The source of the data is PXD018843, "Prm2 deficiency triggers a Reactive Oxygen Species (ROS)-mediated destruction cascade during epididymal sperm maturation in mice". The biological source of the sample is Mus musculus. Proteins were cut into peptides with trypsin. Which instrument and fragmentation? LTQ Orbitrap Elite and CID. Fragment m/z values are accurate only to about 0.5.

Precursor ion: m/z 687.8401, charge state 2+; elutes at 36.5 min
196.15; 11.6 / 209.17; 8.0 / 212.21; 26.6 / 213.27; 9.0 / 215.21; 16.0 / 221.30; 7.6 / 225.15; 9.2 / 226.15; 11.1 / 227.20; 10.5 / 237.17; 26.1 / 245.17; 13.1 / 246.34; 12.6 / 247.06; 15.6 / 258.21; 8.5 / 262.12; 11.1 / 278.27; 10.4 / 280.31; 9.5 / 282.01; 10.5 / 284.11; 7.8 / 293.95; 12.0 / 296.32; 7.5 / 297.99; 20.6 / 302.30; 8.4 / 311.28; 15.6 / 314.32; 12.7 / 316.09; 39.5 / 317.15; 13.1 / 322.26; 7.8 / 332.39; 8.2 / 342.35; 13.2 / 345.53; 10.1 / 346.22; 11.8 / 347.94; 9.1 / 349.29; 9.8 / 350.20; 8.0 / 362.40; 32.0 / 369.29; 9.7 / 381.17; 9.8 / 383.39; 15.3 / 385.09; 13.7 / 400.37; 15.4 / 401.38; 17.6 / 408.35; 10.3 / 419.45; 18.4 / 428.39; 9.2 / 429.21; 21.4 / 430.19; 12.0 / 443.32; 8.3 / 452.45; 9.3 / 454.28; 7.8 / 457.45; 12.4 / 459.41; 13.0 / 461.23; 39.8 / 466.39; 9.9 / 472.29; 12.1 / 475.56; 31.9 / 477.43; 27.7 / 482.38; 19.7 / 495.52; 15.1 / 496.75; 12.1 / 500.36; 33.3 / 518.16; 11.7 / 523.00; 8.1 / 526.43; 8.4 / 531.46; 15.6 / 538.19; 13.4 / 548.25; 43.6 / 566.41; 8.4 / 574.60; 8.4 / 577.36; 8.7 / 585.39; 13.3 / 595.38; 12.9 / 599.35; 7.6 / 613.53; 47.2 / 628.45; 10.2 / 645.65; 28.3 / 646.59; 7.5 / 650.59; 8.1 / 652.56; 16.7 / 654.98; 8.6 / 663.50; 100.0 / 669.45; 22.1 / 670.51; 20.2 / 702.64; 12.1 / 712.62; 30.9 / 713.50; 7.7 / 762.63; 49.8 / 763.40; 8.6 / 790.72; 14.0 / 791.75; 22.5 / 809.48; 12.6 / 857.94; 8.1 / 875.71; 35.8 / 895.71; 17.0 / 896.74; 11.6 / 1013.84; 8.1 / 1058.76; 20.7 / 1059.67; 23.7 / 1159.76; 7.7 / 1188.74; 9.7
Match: ADELALVDADTNK
Est. probability: 0.99
Modifications: none | Chemical formula: C57H95N15O24 | Bonds covered: 9 of 12
What each peak is:
y6 663.50
y7 762.63
b6 613.53
y5 548.25
b3 316.09
y8 875.71
b5 500.36
y3 362.40
b7 712.62
y4 477.43
y10 1059.67
b4 429.21
b5-H2O 482.38
a4 401.38
y5-NH3 531.46
y4-H2O 459.41
y11 1188.74
b10 1013.84
b7 isotope 713.50